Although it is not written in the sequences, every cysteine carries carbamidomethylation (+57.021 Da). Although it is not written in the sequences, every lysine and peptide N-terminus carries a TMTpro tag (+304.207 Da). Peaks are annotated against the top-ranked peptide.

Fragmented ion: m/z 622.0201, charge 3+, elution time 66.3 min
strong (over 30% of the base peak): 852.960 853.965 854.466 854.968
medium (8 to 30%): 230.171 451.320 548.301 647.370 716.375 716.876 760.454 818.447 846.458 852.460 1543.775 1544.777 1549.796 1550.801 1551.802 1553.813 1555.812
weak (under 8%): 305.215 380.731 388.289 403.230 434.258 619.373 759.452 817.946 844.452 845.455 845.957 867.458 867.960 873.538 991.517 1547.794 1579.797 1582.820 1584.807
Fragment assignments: 305.215 tag ion; 434.258 b1+; 451.320 y1+; 548.301 b2+; 619.373 a3+; 647.370 b3+; 760.454 b4+; 873.538 b5+; 991.517 y7+
Suggested sequence: ENVLIGEGAGFK with a sodium ion in place of a proton (+21.982 Da); the site is not settled - 40%

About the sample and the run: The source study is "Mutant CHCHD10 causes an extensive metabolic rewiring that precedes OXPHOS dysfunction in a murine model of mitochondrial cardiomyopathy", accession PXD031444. Origin (species): Mus musculus. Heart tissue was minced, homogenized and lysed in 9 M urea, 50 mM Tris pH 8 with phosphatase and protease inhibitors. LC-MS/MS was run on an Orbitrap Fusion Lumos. Sample details: material: heart. Digestion: trypsin. Fragmentation by HCD; spectra measured on Orbitrap Fusion Lumos.